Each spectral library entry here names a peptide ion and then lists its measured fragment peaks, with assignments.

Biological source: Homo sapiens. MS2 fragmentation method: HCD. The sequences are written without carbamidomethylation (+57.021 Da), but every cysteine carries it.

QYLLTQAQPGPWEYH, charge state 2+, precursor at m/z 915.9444
    110.072	16 <imm H>
    111.097	3
    136.076	13 <imm Y>
    155.081	5 <int PG>
    156.077	26 <y1>
    202.086	10
    215.139	4 <int LT>
    230.113	5 <int TQ>
    246.123	15
    247.107	20
    249.160	4 <int YL-CO>
    256.143	5 <int PW-CO>
    264.135	31 <a2>
    274.119	22 <b2-H2O>
    275.101	9 <b2-NH3>
    277.155	5 <int YL>
    282.145	10
    284.140	10 <int PW>
    292.129	29 <b2>
    310.212	4
    319.139	18 <y2>
    341.161	5 <int GPW>
    357.251	5
    360.191	6
    387.205	21 <b3-H2O>
    388.187	29 <b3-NH3>
    405.214	55 <b3>
    410.218	3
    413.181	13 <int PWE>
    430.172	4 <y3-H2O>
    438.214	4 <int PGPW>
    444.357	5
    444.428	6
    444.484	3
    448.185	5 <y3>
    470.202	5 <int GPWE>
    471.220	5
    473.279	4
    500.288	4 <b4-H2O>
    501.275	5 <b4-NH3>
    521.250	18
    549.246	11
    567.257	23 <int PGPWE>
    576.244	6 <int PWEY>
    583.325	4
    584.314	4
    602.320	11 <b5-NH3>
    702.328	11
    730.316	17 <int PGPWEY>
    731.314	25 <y5>
    748.325	6
    788.335	6 <y6>
    800.427	5 <b7-H2O>
    801.411	4 <b7-NH3>
    867.378	3 <y7-H2O>
    885.389	100 <y7>
    928.496	9 <b8-H2O>
    996.422	21 <y8-NH3>
    1084.485	10 <y9>
    1195.526	4 <y10-NH3>
    1313.593	5 <y11>
    1342.010	3
    1694.360	3
    1859.575	4
Match confidence: 99%

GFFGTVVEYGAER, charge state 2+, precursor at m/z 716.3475
    102.056	2 <imm E>
    110.072	2
    120.061	2
    120.081	100 <imm F>
    136.076	8 <imm Y>
    143.117	2
    147.112	2
    159.092	7
    173.129	6 <int TV-CO>
    175.119	14 <y1>
    177.102	39 <a2>
    183.113	2 <int TV-H2O>
    201.123	2 <int TV>
    205.097	32 <b2>
    229.118	2 <int VE>
    240.134	2
    261.123	2
    262.119	4
    267.148	2
    288.134	13 <int FGT-H2O>
    304.164	7 <y2>
    306.145	7 <int FGT>
    307.144	7
    334.155	2 <b3-H2O>
    352.165	7 <b3>
    359.207	6
    375.199	2 <y3>
    381.193	4 <a4>
    387.202	5
    409.187	3 <b4>
    415.193	2 <y4-NH3>
    432.220	19 <y4>
    444.224	2
    451.234	2
    464.229	2
    482.240	3 <a5>
    486.267	2
    492.224	9 <b5-H2O>
    510.234	6 <b5>
    531.769	3 <y10-H2O²⁺>
    534.270	2
    563.297	8
    579.258	2
    581.303	5
    591.289	14 <b6-H2O>
    595.283	36 <y5>
    664.796	3
    675.344	2
    706.305	5
    707.331	2
    707.842	2 <parent-NH3²⁺>
    724.325	43 <y6>
    796.398	2
    801.392	2
    823.393	100 <y7>
    901.476	2
    922.463	45 <y8>
    929.516	2
    1023.508	22 <y9>
    1062.520	12 <y10-H2O>
    1080.532	56 <y10>
    1209.576	6
    1210.155	2
    1227.602	12 <y11>
Match confidence: 99%

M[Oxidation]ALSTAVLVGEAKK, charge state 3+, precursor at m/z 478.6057
    120.081	17
    127.087	11
    129.102	89 <y1-H2O>
    130.086	16 <y1-NH3>
    136.076	12
    143.118	18
    147.113	21 <y1>
    157.134	6
    166.087	5
    171.077	7
    173.129	11 <int LS-CO>
    175.119	16
    177.103	14
    183.113	6 <int LS-H2O>
    185.165	21 <int VL-CO>
    191.085	20 <a2>
    195.114	6
    197.129	6
    200.140	38 <int AK>
    201.124	10 <int LS>
    213.160	11 <int VL>
    214.155	9
    219.080	23 <b2>
    240.135	8
    242.114	8
    242.150	14
    244.166	11
    258.109	11 <int GEA>
    258.145	8 <y5-NH3²⁺>
    275.208	25 <y2>
    286.140	12 <int VGE>
    290.117	8
    292.130	6
    304.169	6 <a3>
    332.164	22 <b3>
    346.245	28 <y3>
    355.199	6 <b4-CH4SO>
    357.177	14 <int VGEA>
    386.204	6 <int GEAK>
    403.201	7
    404.215	6
    460.188	7
    475.287	10 <y4>
    501.315	6
    502.271	6
    509.274	7
    527.283	30 <b6-CH4SO>
    532.309	100 <y5>
    551.225	8
    555.261	7
    573.271	17 <b6-H2O>
    591.282	19 <b6>
    598.359	8
    600.349	6
    626.350	26 <b7-CH4SO>
    631.378	78 <y6>
    690.352	10 <b7>
    713.425	11
    729.419	7
    731.469	6
    739.439	7 <b8-CH4SO>
    744.462	46 <y7>
    784.468	7
    843.526	11 <y8>
Match confidence: 99%

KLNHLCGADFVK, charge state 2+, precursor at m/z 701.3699
    101.108	5 <a1>
    110.072	22 <imm H>
    120.081	40 <imm F>
    129.102	80 <y1-H2O>
    130.086	52 <y1-NH3>
    147.102	5
    147.113	100 <y1>
    246.181	38 <y2>
    252.109	20 <int NH>
    303.111	5
    311.204	5
    338.216	4 <b3-H2O>
    339.202	4 <b3-NH3>
    356.229	6 <b3>
    365.191	13 <int LNH>
    393.249	43 <y3>
    458.234	6
    460.309	4
    465.291	7 <a4>
    475.276	7 <b4-H2O>
    476.261	7 <b4-NH3>
    493.287	19 <b4>
    496.740	5 <b9-NH3²⁺>
    505.248	68 <b9²⁺>
    508.273	5 <y4>
    523.755	18 <y9²⁺>
    563.750	7
    564.782	28
    572.265	6 <y10-NH3²⁺>
    578.782	40 <b10²⁺>
    580.780	27 <y10²⁺>
    589.347	5 <b5-NH3>
    606.370	23 <b5>
    607.366	6
    628.314	19 <b11²⁺>
    628.806	15 <y11-NH3²⁺>
    636.332	16 <y6>
    637.319	11 <y11²⁺>
    637.819	12 <y11²⁺+i>
    654.264	5
    692.358	13 <parent-H2O²⁺>
    692.857	37 <parent-NH3²⁺>
    756.436	5
    768.300	12
    796.364	45 <y7>
    895.452	5
    909.451	42 <y8>
    956.566	7
    975.434	4
    992.455	7 <b9-NH3>
    1009.491	52 <b9>
    1028.443	4
    1046.516	25 <y9>
    1047.507	16
    1128.552	13 <a10>
    1139.532	11 <b10-NH3>
    1156.555	52 <b10>
    1160.566	20 <y10>
    1161.539	12
    1227.632	5 <a11>
    1238.591	5 <b11-NH3>
    1255.621	37 <b11>
    1273.615	12 <y11>
    1284.584	5
Match confidence: 99%

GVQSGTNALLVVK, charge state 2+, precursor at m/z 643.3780
    101.071	84 <imm Q>
    110.072	20
    120.081	10
    129.103	100 <a2>
    130.086	11 <y1-NH3>
    131.082	5
    136.076	11
    145.097	5
    147.113	36 <y1>
    157.097	45 <b2>
    157.134	6
    171.077	6
    173.129	12
    175.120	7
    183.113	5
    183.150	9
    188.103	5 <int QS-CO>
    198.087	9 <int QS-H2O>
    199.071	6
    199.180	5
    200.140	30
    201.124	9
    211.145	6
    213.087	6
    215.139	8
    216.098	12 <int QS>
    228.134	17
    246.181	32 <y2>
    285.155	22 <b3>
    299.140	5
    345.250	21 <y3>
    372.188	6 <b4>
    414.272	6
    457.246	7
    458.335	18 <y4>
    503.921	6
    539.298	6
    542.221	13
    547.321	9
    548.315	9
    556.327	47 <y11-H2O²⁺>
    571.416	12 <y5>
    617.285	7
    634.365	7
    655.300	8
    657.354	6
    730.367	10
    756.492	12 <y7>
    767.401	5
    768.391	6
    786.437	8
    857.546	11 <y8>
    866.460	6
    893.429	8
    895.428	5
    902.510	9
    914.567	32 <y9>
    983.585	7 <y10-H2O>
    1001.601	57 <y10>
    1056.492	13
    1057.500	17
    1058.490	6
    1112.637	13 <y11-NH3>
    1129.658	8 <y11>
Match confidence: 99%